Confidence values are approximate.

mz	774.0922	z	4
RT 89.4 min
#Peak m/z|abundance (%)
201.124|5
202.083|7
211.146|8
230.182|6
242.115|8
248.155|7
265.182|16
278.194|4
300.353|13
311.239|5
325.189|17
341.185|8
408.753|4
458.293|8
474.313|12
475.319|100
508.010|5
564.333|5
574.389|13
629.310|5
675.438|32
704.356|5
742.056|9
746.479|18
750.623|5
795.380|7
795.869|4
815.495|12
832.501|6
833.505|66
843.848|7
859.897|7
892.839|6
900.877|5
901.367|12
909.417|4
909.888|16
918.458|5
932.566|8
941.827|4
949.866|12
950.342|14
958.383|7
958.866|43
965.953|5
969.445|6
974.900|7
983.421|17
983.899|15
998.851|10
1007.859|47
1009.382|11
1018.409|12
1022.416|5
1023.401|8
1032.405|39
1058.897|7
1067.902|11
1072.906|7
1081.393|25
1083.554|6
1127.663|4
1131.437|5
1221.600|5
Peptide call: K[Label:2H(4)]PVNYSQFDHS[Phospho]DS[Phospho]DDDFVSATVPLNK[Label:2H(4)]
P(correct): 25%
Other contenders: K[Label:2H(4)]PVNYS[Phospho]QFDHS[Phospho]DSDDDFVSATVPLNK[Label:2H(4)], probability 20%; K[Label:2H(4)]PVNYS[Phospho]QFDHSDS[Phospho]DDDFVSATVPLNK[Label:2H(4)], probability 10%; K[Label:2H(4)]PVNY[Phospho]S[Phospho]QFDHSDSDDDFVSATVPLNK[Label:2H(4)], probability 10%
Positional isomers that this scan does not fully resolve.
Annotation (best match):
TV internal	201.124
PL internal	211.146
b2	230.182
y2-NH3	248.155
y2	265.182
b3-H2O	311.239
PLN internal	325.189
y4-NH3	458.293
y4	475.319
y5	574.389
y6	675.438
y13-NH3^2	704.356
y7	746.479
y8-H2O	815.495
y8	833.505
b14-H3PO4^2	843.848
b14^2	892.839
b15-H3PO4^2	901.367
y9	932.566
b15-NH3^2	941.827
b15^2	950.342
b16-H3PO4^2	958.866
b16-H2O^2	998.851
b16^2	1007.859
b17-H3PO4^2	1032.405
b17^2	1081.393
b9	1083.554

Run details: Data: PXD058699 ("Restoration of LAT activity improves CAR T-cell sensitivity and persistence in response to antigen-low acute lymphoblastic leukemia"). Biological source: Homo sapiens. Digest: trypsin. Acquired on Q Exactive HF-X with HCD.